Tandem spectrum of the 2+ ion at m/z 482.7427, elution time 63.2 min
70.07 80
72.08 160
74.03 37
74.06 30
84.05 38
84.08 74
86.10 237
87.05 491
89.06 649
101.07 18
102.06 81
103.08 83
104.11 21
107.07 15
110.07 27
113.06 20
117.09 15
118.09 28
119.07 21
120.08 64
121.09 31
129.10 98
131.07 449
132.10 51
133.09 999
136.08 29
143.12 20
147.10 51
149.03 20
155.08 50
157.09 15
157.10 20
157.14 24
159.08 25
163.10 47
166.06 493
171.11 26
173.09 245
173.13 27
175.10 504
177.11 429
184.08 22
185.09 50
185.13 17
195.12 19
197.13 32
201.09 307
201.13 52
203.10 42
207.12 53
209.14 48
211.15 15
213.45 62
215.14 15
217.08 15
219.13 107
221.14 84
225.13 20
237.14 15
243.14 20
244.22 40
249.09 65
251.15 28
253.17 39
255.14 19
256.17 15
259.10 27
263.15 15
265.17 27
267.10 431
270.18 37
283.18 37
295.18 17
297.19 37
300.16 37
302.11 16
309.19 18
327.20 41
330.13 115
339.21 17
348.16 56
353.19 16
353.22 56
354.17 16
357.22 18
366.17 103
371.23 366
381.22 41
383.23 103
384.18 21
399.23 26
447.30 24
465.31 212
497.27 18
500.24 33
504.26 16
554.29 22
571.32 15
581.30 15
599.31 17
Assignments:
m/z 166.06: y1 +M(+15.99)
m/z 267.10: y2 +T
m/z 366.17: y3 +V
m/z 201.09: b2 +AE
m/z 330.13: b3 +E
m/z 500.24: b5 +LG
m/z 599.31: b6 +V
m/z 203.10: y2-CH4SO
m/z 249.09: y2-H2O
m/z 348.16: y3-H2O
m/z 504.26: y5-H2O
m/z 581.30: b6-H2O
m/z 173.09: a2
m/z 571.32: a6
m/z 256.17: internal GVV
m/z 270.18: internal LGV
m/z 300.16: internal ELG
m/z 357.22: internal GVVT
m/z 399.23: internal ELGV
m/z 72.08: imm. V
m/z 74.06: imm. T
m/z 84.05: imm. E-H2O
m/z 86.10: imm. L/I
m/z 102.06: imm. E
Leading candidate: AEELGVVTM(+15.99), high, 99%
Mods: oxidation on M9
Monoisotopic mass: 963.4583 Da
Explained intensity: 29%
Cleavages seen: 6 of 8
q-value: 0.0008
Protein: VWFA and cache domain-containing protein 1 (CACHD1, Q5VU97)
Taxon: Homo sapiens

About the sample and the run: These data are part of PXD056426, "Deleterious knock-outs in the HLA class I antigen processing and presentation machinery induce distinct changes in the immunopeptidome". The analysed material came from Homo sapiens. Recorded for this sample: strain: HAP1; material: cultured cells; extract: HLA class I immunopeptides (W6/32 immunoprecipitation). Digestion: none; peptides measured without protease treatment. Spectra from Q Exactive HF, fragmentation method HCD.